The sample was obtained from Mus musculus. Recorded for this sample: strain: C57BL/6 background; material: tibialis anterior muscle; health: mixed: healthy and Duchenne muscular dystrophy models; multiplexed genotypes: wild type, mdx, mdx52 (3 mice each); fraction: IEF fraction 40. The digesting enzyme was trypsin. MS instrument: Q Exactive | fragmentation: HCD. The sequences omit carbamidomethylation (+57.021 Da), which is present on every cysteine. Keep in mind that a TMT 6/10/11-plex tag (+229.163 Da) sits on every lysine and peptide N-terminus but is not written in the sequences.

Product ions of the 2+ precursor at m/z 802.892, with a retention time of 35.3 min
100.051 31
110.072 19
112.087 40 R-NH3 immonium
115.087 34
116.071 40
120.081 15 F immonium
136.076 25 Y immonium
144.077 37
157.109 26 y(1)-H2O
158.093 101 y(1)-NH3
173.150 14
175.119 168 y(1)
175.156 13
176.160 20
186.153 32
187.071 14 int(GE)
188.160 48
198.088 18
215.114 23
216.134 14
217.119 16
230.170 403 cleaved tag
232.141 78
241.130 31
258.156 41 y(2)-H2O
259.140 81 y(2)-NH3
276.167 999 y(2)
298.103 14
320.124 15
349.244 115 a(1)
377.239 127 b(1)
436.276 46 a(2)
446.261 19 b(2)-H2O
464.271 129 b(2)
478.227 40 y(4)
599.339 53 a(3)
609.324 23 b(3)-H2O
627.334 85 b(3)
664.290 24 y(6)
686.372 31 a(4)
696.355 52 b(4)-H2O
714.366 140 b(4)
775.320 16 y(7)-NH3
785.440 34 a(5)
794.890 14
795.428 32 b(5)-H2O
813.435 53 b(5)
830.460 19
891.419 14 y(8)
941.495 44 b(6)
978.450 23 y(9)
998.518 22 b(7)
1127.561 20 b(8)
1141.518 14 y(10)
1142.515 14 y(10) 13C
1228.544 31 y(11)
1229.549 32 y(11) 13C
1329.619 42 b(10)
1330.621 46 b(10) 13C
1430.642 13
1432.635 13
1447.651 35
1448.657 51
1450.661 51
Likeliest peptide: FSYSVQGESDTR, probability 0.99
Molecular formula: C66[13C]4H106N17[15N]O25
Backbone bonds with an ion: 10 of 11
From protein: BRCA2 and CDKN1A-interacting protein (Bccip, Q9CWI3)
Organism: Mus musculus